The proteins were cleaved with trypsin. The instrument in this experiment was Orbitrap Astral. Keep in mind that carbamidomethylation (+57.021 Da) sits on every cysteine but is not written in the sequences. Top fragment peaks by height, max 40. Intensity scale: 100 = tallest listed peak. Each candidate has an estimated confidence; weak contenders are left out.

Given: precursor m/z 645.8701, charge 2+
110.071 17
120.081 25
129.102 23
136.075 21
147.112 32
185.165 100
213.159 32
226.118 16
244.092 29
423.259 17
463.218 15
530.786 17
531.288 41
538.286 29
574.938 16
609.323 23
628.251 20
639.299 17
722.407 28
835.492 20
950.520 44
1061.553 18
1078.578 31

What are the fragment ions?
| m/z | ion |
|---|---|
| 147.112 | y(1) +K |
| 423.259 | y(3) +YL |
| 538.286 | y(4) +D |
| 609.323 | y(5) +A |
| 722.407 | y(6) +L |
| 835.492 | y(7) +I |
| 950.520 | y(8) +D |
| 1078.578 | y(9) +Q |
| 213.159 | b(2) +LV |
| 129.102 | y(1)-H2O |
| 1061.553 | y(9)-NH3 |
| 530.786 | y(9)-H2O²⁺ |
| 185.165 | a(2) |
| 244.092 | int. QD |
| 463.218 | int. LADY |
| 136.075 | imm Y |

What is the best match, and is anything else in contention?
LVQDILADYLK [near certain]